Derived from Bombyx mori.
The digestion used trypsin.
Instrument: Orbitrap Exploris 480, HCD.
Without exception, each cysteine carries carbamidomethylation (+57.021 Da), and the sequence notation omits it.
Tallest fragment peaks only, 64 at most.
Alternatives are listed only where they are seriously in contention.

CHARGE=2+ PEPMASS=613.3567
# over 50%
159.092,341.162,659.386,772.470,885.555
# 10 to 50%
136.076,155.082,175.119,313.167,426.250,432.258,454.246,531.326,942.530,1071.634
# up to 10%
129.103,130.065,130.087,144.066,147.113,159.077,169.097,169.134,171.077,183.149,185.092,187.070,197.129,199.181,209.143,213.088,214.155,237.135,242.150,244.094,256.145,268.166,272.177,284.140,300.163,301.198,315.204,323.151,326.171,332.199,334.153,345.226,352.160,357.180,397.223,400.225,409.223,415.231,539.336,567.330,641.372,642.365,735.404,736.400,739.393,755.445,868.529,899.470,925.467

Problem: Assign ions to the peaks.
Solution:
mz,ion
175.119,y1
345.226,y3
432.258,y4
531.326,y5
659.386,y6
772.470,y7
885.555,y8
1071.634,y9
155.082,b2
341.162,b3
454.246,b4
567.330,b5
415.231,y4-NH3
641.372,y6-H2O
642.365,y6-NH3
755.445,y7-NH3
868.529,y8-NH3
323.151,b3-H2O
313.167,a3
426.250,a4
539.336,a5
214.155,int. LQ-CO
242.150,int. LQ
256.145,int. PW-CO
284.140,int. PW
397.223,int. PWL
159.092,W immonium

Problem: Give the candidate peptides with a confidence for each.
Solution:
* GPWLLQVSGLR (confidence 99%)

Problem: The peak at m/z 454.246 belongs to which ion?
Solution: m/z 454.246 represents b4, namely the first 4 residues (GPWL), charge 1+.

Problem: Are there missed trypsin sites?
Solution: Zero.